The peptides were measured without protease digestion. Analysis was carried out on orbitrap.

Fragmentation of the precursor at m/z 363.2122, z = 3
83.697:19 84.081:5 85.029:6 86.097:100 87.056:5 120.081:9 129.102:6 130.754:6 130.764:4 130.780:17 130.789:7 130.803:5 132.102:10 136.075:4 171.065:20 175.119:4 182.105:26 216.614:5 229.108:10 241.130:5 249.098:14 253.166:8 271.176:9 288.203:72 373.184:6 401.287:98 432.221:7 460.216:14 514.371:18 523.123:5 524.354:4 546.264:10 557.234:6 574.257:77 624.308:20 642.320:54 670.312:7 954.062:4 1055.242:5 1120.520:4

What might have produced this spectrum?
{"TRDSNIIRL": "99%"}

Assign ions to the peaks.
132.102 (y1 +L); 288.203 (y2 +R); 401.287 (y3 +I); 514.371 (y4 +I); 373.184 (b3 +TRD); 460.216 (b4 +S); 574.257 (b5 +N); 271.176 (y2-NH3); 241.130 (b2-NH3); 557.234 (b5-NH3); 670.312 (b6-NH3); 432.221 (a4); 546.264 (a5); 86.097 (Imm-L/I); 87.056 (Imm-N)

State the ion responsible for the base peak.
Ion: Imm-L/I. m/z: 86.097. Corresponds to the immonium ion of leucine or isoleucine.

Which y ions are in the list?
y1, y2, y3 and y4.

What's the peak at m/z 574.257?
The ion b5 gives the peak at m/z 574.257; it corresponds to the first 5 residues (TRDSN), charge 1+.

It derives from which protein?
GATOR2 complex protein MIOS (MIOS, Q9NXC5), residues 287 to 295.